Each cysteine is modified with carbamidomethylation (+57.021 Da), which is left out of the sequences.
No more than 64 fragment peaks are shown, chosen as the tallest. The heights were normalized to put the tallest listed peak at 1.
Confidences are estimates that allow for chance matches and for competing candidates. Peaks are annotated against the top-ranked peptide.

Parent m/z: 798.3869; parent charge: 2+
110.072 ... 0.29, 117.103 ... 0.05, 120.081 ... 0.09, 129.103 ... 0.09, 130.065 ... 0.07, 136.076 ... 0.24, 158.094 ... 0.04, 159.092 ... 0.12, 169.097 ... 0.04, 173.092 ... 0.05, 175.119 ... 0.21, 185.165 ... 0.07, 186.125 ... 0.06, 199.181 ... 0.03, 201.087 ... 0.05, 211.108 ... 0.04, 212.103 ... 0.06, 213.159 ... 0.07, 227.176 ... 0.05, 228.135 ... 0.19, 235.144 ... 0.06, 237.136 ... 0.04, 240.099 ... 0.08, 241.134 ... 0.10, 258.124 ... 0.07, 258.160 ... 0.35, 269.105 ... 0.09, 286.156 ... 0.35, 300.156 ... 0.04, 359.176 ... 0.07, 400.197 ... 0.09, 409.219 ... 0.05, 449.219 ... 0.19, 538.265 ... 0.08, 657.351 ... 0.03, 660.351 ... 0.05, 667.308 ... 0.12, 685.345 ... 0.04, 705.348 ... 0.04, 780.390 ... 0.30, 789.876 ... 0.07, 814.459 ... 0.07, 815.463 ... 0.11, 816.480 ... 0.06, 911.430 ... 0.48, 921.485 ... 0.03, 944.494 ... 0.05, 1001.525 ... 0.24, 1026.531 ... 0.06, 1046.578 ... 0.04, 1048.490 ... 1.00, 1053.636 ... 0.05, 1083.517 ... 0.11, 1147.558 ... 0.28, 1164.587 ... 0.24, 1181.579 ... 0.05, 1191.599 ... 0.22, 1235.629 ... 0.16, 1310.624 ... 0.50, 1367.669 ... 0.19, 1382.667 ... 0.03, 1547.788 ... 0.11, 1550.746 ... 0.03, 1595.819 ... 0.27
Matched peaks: y1 +R at 175.12; y3 +YA at 409.22; y4 +E at 538.27; y5 +E at 667.31; y6 +I at 780.39; y7 +M at 911.43; y8 +H at 1048.49; y9 +V at 1147.56; y10 +Y at 1310.62; y11++ +V at 705.35; b2 +WV at 286.16; b3 +Y at 449.22; b5 +VH at 685.35; y1-NH3 at 158.09; a2 at 258.16; a5 at 657.35; parent-NH3++ at 789.88; int VH at 237.14; int HM at 269.11; int YVH at 400.20; H immonium at 110.07; Y immonium at 136.08; W immonium at 159.09
Best hit: WVYVHMIEEYAR
Confidence: high
Modifications: none
Molecular formula: C75H106N18O19S
Precursor mass error: -0.6 ppm
Matched intensity: 58%
Backbone bonds with an ion: 10 of 11
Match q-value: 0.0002
From protein: DinB superfamily protein (SRIMR7_34780, A0ABY3ZBS5)
Species: Streptomyces rimosus
Observed mass: 1594.759 Da
Residues whose order the peaks leave open: Y10-A11

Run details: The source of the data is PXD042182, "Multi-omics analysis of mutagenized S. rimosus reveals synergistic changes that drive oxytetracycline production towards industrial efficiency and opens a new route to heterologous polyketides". In terms of species, the sample is from Streptomyces rimosus subsp. rimosus. Sample conditions: material: cells. Proteins were digested with trypsin. Run on Q Exactive HF. The peak lists were processed by MaxQuant, which moves fragments of known charge to their 1+ m/z.